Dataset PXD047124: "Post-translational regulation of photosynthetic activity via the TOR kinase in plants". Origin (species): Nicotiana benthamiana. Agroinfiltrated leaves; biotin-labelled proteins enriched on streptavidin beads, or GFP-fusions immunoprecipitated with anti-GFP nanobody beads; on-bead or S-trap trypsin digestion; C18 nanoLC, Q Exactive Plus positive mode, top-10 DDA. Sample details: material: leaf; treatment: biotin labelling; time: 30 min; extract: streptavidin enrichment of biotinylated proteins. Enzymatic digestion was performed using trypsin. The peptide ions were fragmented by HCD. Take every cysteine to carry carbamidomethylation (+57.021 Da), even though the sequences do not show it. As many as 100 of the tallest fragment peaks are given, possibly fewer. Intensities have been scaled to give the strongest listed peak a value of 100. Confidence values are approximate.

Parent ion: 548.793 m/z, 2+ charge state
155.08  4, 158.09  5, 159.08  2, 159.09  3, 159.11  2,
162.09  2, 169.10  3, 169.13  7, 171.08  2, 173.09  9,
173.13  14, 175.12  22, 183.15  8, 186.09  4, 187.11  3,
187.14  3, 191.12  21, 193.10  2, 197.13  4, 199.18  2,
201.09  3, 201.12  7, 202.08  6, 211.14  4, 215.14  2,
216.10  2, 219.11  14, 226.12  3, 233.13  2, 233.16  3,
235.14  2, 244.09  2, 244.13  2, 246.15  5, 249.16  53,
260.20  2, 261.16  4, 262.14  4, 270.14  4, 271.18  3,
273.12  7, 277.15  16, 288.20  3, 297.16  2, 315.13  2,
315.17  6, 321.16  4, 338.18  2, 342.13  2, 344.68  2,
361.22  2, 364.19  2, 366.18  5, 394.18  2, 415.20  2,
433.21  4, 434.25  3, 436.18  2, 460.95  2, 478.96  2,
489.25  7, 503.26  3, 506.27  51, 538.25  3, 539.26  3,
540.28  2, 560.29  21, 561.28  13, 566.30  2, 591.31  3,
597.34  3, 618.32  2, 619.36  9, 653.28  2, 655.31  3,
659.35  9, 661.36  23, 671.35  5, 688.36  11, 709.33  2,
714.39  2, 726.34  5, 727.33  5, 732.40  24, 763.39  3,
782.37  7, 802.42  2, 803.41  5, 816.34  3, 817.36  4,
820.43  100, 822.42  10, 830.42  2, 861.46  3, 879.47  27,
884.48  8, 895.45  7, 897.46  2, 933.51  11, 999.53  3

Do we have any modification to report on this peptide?
No, none.

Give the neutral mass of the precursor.
It is 1095.571 Da, since (m/z − 1.00728) × 2 gives that value.

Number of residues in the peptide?
Length: 9 residues.

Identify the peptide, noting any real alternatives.
YLSNIMDLK
Confidence: probable, 90%
Competing matches: none

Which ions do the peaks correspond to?
249.16 a2
260.20 y2
277.15 b2
297.16 internal LSN-H2O
315.17 internal LSN
364.19 b3
506.27 y4
540.28 parent-NH3 2+
591.31 b5
619.36 y5
802.42 y7-H2O
803.41 y7-NH3
820.43 y7
933.51 y8

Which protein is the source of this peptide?
ARGOS-like protein (LOC104221380, A0A1U7W918, Nicotiana sylvestris), residues 23 to 31.